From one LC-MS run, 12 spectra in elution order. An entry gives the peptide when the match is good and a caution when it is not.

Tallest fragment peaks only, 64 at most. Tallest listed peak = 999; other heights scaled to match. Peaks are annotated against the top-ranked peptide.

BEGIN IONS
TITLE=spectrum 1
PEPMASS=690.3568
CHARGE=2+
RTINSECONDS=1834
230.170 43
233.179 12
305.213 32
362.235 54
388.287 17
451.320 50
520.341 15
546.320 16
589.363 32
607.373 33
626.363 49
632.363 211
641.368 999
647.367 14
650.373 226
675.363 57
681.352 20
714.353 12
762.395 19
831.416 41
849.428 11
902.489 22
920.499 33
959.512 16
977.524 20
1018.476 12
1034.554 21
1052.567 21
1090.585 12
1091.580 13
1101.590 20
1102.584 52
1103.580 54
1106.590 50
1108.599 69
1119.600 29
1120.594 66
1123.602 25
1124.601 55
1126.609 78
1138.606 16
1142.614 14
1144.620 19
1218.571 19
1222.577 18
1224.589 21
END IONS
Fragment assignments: 451.320 = y1 +K[+304.2071], 1018.476 = y6, 362.235 = b1 +[+304.2071]-G, 546.320 = b3 +PS, 675.363 = b4 +E, 762.395 = b5 +S, 520.341 = y2-H3PO4, 607.373 = y3-H3PO4, 920.499 = y6-H3PO4, 831.416 = b6-H3PO4, 647.367 = a4, 641.368 = p-H3PO4^2, 681.352 = p-H2O^2, 305.213 = cleaved tag
First choice: [+304.2071]-GPSESS[+79.9663]K[+304.2071]
Estimated probability: 98%
Could also be: none
Bond coverage: 5 of 6

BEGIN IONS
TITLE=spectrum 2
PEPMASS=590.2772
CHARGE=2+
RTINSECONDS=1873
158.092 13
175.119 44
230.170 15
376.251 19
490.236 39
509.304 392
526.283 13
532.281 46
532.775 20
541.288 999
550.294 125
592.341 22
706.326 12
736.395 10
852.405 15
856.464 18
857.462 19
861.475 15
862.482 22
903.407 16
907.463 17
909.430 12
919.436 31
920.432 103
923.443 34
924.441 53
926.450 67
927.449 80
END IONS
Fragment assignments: 175.119 = y1 +R, 490.236 = y5, 376.251 = b1 +[+304.2071]-A, 158.092 = y1-NH3, 706.326 = y7-H3PO4, 592.341 = b3-H3PO4, 736.395 = b5-H3PO4, 907.463 = b7-H3PO4, 541.288 = p-H3PO4^2
First choice: [+304.2071]-AFS[+79.9663]GSGNR
Estimated probability: 95%
Could also be: none
Bond coverage: 3 of 7

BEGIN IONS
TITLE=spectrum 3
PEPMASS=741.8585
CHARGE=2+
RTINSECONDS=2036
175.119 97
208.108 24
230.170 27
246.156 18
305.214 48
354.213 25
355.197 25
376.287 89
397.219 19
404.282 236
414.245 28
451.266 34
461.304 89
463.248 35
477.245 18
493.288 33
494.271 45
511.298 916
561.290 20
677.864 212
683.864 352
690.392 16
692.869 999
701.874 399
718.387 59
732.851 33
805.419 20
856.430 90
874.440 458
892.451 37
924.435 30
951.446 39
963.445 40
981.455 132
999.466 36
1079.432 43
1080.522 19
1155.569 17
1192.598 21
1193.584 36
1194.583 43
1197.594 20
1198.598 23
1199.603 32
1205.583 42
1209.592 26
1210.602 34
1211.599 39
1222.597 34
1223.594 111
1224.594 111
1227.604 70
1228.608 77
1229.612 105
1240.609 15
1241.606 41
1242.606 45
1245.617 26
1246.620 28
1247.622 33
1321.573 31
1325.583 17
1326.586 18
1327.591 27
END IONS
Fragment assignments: 175.119 = y1 +R, 246.156 = y2 +A, 414.245 = y4 +PA, 511.298 = y5 +P, 1079.432 = y10, 404.282 = b1 +[+304.2071]-V, 461.304 = b2 +G, 718.387 = b4 +PC[+57.0215], 805.419 = b5 +S, 397.219 = y4-NH3, 494.271 = y5-NH3, 924.435 = y9-H3PO4, 981.455 = y10-H3PO4, 874.440 = b6-H3PO4, 376.287 = a1, 690.392 = a4, 692.869 = p-H3PO4^2, 732.851 = p-H2O^2, 305.214 = cleaved tag
First choice: [+304.2071]-VGPC[+57.0215]SS[+79.9663]PPAAR
Estimated probability: 99%
Could also be: none
Bond coverage: 8 of 10

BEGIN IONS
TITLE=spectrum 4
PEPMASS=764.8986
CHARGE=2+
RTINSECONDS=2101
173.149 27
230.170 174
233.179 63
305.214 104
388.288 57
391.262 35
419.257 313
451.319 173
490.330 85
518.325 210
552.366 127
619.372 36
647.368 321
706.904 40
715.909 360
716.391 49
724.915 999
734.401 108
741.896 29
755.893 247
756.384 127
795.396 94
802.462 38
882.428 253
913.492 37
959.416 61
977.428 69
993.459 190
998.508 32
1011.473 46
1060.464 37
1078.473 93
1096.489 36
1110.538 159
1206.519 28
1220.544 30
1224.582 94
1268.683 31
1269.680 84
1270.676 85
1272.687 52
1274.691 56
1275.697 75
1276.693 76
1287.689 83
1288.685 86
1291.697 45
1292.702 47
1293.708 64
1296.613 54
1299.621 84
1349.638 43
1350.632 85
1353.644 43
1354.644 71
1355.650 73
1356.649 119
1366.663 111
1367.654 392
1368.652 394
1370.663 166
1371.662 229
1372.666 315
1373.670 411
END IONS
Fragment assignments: 451.319 = y1 +K[+304.2071], 552.366 = y2 +T, 795.396 = y3 +Y[+79.9663], 882.428 = y4 +S, 1011.473 = y5 +E, 1110.538 = y6 +V, 419.257 = b1 +[+304.2071]-N, 518.325 = b2 +V, 647.368 = b3 +E, 734.401 = b4 +S, 977.428 = b5 +Y[+79.9663], 1078.473 = b6 +T, 993.459 = y5-H2O, 716.391 = b4-H2O, 959.416 = b5-H2O, 1060.464 = b6-H2O, 391.262 = a1, 490.330 = a2, 619.372 = a3, 715.909 = p-H3PO4^2, 755.893 = p-H2O^2, 756.384 = p-NH3^2, 305.214 = cleaved tag
First choice: [+304.2071]-NVESY[+79.9663]TK[+304.2071]
Estimated probability: 99%
Could also be: none
Bond coverage: 6 of 6

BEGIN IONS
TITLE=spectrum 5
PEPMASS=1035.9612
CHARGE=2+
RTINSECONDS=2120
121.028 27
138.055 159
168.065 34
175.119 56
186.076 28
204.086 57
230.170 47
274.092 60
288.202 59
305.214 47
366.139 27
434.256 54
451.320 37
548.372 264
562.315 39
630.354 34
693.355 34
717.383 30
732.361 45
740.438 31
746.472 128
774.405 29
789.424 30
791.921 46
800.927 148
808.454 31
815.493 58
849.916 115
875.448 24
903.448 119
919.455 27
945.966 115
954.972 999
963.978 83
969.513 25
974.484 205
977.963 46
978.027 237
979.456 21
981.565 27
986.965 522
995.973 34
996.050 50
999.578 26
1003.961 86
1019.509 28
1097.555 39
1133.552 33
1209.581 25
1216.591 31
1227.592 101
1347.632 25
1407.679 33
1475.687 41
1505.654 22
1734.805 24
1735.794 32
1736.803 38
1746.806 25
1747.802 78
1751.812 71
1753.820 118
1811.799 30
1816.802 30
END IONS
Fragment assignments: 175.119 = y1 +R, 288.202 = y2 +L, 434.256 = b1 +[+304.2071]-E, 562.315 = b2 +Q, 693.355 = b3 +M, 732.361 = y8-H3PO4, 1019.509 = y11-H3PO4, 1133.552 = y12-H3PO4, 986.965 = p-H3PO4^2, 1003.961 = p-CH4SO^2, 305.214 = cleaved tag
First choice: [+304.2071]-EQMM[+15.9949]NSSIS[+79.9663]SGSGSLR
Estimated probability: 25%
Could also be: [+304.2071]-EQMM[+15.9949]NSSISSGSGS[+79.9663]LR - 25%; [+304.2071]-EQMM[+15.9949]NSSISS[+79.9663]GSGSLR - 20%; [+304.2071]-EQMM[+15.9949]NSSISSGS[+79.9663]GSLR - 20%
Too few site-determining ions to place the modification firmly.

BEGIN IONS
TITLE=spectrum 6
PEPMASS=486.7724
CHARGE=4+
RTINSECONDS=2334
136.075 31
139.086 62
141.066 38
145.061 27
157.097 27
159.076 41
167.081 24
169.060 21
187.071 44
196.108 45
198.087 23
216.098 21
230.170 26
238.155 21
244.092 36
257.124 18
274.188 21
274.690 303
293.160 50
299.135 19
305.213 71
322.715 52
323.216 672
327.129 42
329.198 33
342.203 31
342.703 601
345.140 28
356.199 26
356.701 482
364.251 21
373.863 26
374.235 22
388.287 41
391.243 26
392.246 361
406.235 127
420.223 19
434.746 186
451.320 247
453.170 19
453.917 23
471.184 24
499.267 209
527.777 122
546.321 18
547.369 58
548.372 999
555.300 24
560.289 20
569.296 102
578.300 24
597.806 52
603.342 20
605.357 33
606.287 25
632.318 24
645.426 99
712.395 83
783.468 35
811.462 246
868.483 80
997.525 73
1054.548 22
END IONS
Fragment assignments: 451.320 = y1 +K[+304.2071], 548.372 = y2 +P, 274.690 = y2^2, 645.426 = y3 +P, 323.216 = y3^2, 712.395 = b3 +[+304.2071]-LT[+79.9663]L, 299.135 = GGSP internal, 305.213 = cleaved tag
First choice: [+304.2071]-LT[+79.9663]LTAVDGGSPPK[+304.2071]
Estimated probability: 55%
Could also be: [+304.2071]-LT[+79.9663]ITAVDGGSPPK[+304.2071] - 15%; [+304.2071]-LTLT[+79.9663]AVDGGSPPK[+304.2071] - 10%; [+304.2071]-LTLTAVDGGS[+79.9663]PPK[+304.2071] - 10%

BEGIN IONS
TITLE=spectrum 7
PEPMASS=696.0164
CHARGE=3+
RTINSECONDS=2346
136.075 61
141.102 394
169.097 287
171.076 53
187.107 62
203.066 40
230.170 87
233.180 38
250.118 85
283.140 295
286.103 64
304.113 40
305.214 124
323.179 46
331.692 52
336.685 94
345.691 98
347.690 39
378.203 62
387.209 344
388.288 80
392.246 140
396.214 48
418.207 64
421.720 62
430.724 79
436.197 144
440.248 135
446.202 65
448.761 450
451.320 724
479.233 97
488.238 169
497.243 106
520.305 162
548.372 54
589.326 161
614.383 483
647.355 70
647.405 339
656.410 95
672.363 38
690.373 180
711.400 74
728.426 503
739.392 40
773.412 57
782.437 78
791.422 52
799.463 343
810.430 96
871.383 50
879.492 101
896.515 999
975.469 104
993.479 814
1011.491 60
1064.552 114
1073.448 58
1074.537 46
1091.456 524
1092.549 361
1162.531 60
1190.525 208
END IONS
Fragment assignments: 451.320 = y1 +K[+304.2071], 614.383 = y2 +Y, 728.426 = y3 +N, 799.463 = y4 +A, 896.515 = y5 +P, 448.761 = y5^2, 392.246 = b1 +[+304.2071]-S, 520.305 = b2 +Q, 1091.456 = b7, 1190.525 = b8 +V, 711.400 = y3-NH3, 782.437 = y4-NH3, 879.492 = y5-NH3, 440.248 = y5-NH3^2, 589.326 = b3-H3PO4, 690.373 = b4-H3PO4, 791.422 = b5-H3PO4, 871.383 = b5-H2O, 993.479 = b7-H3PO4, 1073.448 = b7-H2O, 1092.549 = b8-H3PO4, 1162.531 = a8, 141.102 = PA-CO internal, 169.097 = PA internal, 203.066 = SD internal, 283.140 = PAN internal, 286.103 = TSD-H2O internal, 304.113 = TSD internal, 446.202 = PANY internal, 136.075 = imm Y, 305.214 = cleaved tag
First choice: [+304.2071]-SQS[+79.9663]TTSDVPANYK[+304.2071]
Estimated probability: 95%
Could also be: [+304.2071]-SQST[+79.9663]TSDVPANYK[+304.2071] - 5%
Too few site-determining ions to place the modification firmly.
Bond coverage: 8 of 12

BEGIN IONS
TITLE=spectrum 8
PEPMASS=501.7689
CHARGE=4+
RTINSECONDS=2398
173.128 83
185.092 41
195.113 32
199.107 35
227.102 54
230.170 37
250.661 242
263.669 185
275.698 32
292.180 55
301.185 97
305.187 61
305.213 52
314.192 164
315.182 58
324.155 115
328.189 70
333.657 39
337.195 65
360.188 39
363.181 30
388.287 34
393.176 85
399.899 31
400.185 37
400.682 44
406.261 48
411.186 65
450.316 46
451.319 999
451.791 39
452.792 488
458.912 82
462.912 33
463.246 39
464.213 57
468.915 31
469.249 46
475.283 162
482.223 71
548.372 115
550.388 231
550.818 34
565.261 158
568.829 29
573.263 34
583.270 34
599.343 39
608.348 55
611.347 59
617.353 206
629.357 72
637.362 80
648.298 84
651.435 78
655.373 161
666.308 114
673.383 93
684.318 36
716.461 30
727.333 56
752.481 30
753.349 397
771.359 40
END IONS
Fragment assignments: 451.319 = y1 +K[+304.2071], 550.388 = y2 +V, 275.698 = y2^2, 651.435 = y3 +T, 752.481 = y4 +T, 568.829 = y8^2, 617.353 = y9^2 +P, 406.261 = b1 +[+304.2071]-T, 573.263 = b2 +S[+79.9663], 771.359 = b4 +PT, 608.348 = y9-H2O^2, 475.283 = b2-H3PO4, 673.383 = b4-H3PO4, 753.349 = b4-H2O, 324.155 = PPE internal, 411.186 = PPES internal, 482.223 = PPESA internal, 583.270 = PPESAT internal, 305.213 = cleaved tag
First choice: [+304.2071]-TS[+79.9663]PTPPESATTVK[+304.2071]
Estimated probability: 99%
Could also be: none
Bond coverage: 8 of 12

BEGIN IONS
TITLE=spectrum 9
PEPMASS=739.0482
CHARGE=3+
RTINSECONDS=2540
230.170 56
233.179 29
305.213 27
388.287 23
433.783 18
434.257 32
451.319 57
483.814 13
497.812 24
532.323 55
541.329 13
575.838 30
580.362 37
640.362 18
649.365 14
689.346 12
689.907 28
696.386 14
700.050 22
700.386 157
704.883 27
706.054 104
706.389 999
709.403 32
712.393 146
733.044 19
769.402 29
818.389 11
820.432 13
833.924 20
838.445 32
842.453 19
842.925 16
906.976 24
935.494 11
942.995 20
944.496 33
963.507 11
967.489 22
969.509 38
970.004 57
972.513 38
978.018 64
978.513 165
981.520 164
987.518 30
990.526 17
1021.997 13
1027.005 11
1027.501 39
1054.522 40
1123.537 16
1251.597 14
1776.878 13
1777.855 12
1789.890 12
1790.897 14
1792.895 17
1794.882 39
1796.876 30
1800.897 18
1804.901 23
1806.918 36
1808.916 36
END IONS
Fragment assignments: 451.319 = y1 +K[+304.2071], 580.362 = y2 +E, 709.403 = y3 +E, 838.445 = y4 +E, 967.489 = y5 +E, 1054.522 = y6 +S, 434.257 = b1 +[+304.2071]-E, 433.783 = b2^2 +K[+304.2071], 497.812 = b3^2 +Q, 689.346 = b6^2 +S[+79.9663]SE, 818.389 = b8^2 +EE, 820.432 = y4-H2O, 1123.537 = y7-H3PO4, 1251.597 = y8-H3PO4, 842.453 = y9-H3PO4^2, 532.323 = b4-H3PO4^2, 575.838 = b5-H3PO4^2, 640.362 = b6-H3PO4^2, 704.883 = b7-H3PO4^2, 769.402 = b8-H3PO4^2, 833.924 = b9-H3PO4^2, 706.389 = p-H3PO4^3, 733.044 = p-H2O^3, 305.213 = cleaved tag
First choice: [+304.2071]-EK[+304.2071]QS[+79.9663]SEEEEK[+304.2071]
Estimated probability: 98%
Could also be: none
Bond coverage: 9 of 9

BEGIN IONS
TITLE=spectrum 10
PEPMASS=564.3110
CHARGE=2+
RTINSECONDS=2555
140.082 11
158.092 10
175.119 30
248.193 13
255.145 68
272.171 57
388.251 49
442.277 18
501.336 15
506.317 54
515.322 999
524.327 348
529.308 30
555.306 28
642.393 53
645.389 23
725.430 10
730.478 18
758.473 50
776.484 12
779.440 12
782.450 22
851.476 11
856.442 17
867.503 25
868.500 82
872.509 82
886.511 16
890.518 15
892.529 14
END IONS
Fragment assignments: 175.119 = y1 +R, 272.171 = y2 +P, 442.277 = y4 +GI, 529.308 = y5 +S, 642.393 = y6 +I, 856.442 = b5, 158.092 = y1-NH3, 255.145 = y2-NH3, 501.336 = b2-H3PO4, 645.389 = b4-H3PO4, 758.473 = b5-H3PO4, 515.322 = p-H3PO4^2, 555.306 = p-H2O^2
First choice: [+304.2071]-T[+79.9663]ISGIPR
Estimated probability: 99%
Could also be: none
Bond coverage: 5 of 6

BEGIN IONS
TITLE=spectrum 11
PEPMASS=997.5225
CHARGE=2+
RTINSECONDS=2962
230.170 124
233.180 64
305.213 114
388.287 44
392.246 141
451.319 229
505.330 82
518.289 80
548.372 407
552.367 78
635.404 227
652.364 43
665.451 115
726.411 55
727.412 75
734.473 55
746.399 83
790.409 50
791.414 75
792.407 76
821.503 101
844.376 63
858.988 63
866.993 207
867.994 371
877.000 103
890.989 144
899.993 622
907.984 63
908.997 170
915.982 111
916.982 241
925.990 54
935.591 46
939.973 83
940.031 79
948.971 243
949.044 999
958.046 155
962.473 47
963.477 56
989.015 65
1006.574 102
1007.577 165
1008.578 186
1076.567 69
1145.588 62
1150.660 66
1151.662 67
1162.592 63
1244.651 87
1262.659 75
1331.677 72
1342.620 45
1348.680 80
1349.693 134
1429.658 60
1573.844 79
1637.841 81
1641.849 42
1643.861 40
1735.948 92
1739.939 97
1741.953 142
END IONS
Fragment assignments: 451.319 = y1 +K[+304.2071], 548.372 = y2 +P, 635.404 = y3 +S, 734.473 = y4 +V, 821.503 = y5 +S, 1150.660 = y8 +SEL, 392.246 = b1 +[+304.2071]-S, 844.376 = b5, 518.289 = b3-H3PO4, 746.399 = b5-H3PO4, 962.473 = b7-H3PO4, 1162.592 = b9-H3PO4, 1348.680 = b11-H3PO4, 989.015 = p-NH3^2, 305.213 = cleaved tag, 963.477 = b7-H3PO4+i, 1151.662 = y8+i
First choice: [+304.2071]-SGS[+79.9663]LDSELSVSPK[+304.2071]
Estimated probability: 98%
Could also be: none
Bond coverage: 7 of 12

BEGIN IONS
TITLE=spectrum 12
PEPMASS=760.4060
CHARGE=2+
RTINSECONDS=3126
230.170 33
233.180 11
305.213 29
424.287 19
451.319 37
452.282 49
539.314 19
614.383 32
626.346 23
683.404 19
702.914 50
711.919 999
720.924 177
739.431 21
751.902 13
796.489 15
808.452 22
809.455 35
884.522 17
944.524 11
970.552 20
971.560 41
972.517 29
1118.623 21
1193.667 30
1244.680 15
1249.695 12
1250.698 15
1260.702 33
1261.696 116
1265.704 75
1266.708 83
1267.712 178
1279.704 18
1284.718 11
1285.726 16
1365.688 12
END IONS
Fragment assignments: 451.319 = y1 +K[+304.2071], 614.383 = y2 +Y, 452.282 = b1 +[+304.2071]-F, 539.314 = b2 +S, 626.346 = b3 +S, 739.431 = b4 +L, 683.404 = y3-H3PO4, 796.489 = y4-H3PO4, 970.552 = y6-H3PO4, 808.452 = b5-H3PO4, 424.287 = a1, 305.213 = cleaved tag
First choice: [+304.2071]-FSSLS[+79.9663]YK[+304.2071]
Estimated probability: 90%
Could also be: none
Bond coverage: 6 of 6

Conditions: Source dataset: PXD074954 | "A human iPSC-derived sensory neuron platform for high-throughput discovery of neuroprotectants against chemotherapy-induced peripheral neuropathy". Taxonomy: Homo sapiens. Sample details: run type: fraction series; extract: Fe-NTA phosphopeptide enrichment; fraction: 4. The peptides result from digestion with trypsin. Data were collected with HCD fragmentation on Orbitrap Ascend.